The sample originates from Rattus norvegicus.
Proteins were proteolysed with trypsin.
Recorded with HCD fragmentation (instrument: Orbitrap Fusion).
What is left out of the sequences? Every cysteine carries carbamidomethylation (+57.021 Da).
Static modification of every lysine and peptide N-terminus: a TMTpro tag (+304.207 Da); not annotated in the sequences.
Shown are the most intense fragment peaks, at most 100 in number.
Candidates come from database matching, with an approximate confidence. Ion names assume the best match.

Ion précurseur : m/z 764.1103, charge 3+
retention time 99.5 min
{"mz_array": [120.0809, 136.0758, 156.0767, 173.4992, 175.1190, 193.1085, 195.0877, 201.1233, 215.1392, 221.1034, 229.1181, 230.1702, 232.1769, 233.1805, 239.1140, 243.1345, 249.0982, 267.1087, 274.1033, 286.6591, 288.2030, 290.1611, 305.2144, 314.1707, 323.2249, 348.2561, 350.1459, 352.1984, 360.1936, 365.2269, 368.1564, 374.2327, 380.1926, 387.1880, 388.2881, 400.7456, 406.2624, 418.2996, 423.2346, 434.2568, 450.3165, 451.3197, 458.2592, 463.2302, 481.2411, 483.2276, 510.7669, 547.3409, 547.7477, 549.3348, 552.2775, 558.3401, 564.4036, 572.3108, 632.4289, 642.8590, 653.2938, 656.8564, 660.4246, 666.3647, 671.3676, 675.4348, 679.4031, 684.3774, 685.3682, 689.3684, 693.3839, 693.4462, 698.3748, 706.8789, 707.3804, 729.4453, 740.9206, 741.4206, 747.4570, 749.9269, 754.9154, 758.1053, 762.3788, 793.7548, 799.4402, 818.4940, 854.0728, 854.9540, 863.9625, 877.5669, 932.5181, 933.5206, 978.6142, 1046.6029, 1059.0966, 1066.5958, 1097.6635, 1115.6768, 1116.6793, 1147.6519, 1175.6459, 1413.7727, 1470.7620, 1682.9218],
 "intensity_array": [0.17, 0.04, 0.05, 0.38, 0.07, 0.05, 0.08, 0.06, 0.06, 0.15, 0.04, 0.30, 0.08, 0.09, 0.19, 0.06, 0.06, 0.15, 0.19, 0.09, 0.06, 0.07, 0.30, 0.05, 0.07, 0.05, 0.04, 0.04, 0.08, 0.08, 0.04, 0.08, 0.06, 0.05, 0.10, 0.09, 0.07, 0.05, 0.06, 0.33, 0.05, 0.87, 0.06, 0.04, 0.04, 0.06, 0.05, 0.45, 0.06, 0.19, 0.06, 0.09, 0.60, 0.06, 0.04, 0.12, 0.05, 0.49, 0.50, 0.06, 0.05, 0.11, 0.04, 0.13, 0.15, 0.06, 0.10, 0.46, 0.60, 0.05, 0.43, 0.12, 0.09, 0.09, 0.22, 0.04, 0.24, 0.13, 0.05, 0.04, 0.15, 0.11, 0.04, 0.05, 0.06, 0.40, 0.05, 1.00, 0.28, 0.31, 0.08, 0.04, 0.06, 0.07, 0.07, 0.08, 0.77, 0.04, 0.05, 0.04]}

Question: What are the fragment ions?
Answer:
mz,ion
933.5206,b6
451.3197,y1
1175.6459,b8
564.4036,y2
698.3748,b10-H2O 2+
660.4246,b3
656.8564,b9 2+
693.4462,y3
547.3409,b2
707.3804,b10 2+
877.5669,y5
434.2568,b1
1046.6029,b7
305.2144,intact tag
978.6142,y6
754.9154,b11-H2O 2+
747.4570,b4
274.1033,SAD internal
239.1140,HT internal
549.3348,y7-H2O 2+
267.1087,EH internal
221.1034,HT-H2O internal
799.4402,b12 2+
758.1053,p-H2O 3+
729.4453,b4-H2O
675.4348,y3-H2O
818.4940,b5
558.3401,y7 2+
1147.6519,a8
374.2327,y4-NH3 2+
406.2624,a1
1116.6793,y7 iso1
1115.6768,y7
243.1345,LE internal
249.0982,EH-H2O internal
215.1392,TL internal
863.9625,b13 2+
201.1233,IS internal
423.2346,HTLA internal
1097.6635,y7-H2O
380.1926,LEH internal
314.1707,LAE internal
854.9540,b13-H2O 2+
387.1880,ISAD internal
481.2411,LEHT internal
368.1564,EHT internal
352.1984,HTL internal
632.4289,a3
229.1181,DL internal
350.1459,EHT-H2O internal
679.4031,y9 2+

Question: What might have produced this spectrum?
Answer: ELISADLEHTLAELK (99%)

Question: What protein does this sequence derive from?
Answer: Spectrin repeat containing nuclear envelope protein 1 (Syne1, A0ABK0LEP2), residues 4945 to 4959; number of other genes with the same peptide: 1.

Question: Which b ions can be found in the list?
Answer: b1, b2, b3, b4, b5, b6, b7, b8, b9, b10, b12 and b13.

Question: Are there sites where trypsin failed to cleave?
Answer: Count: 0.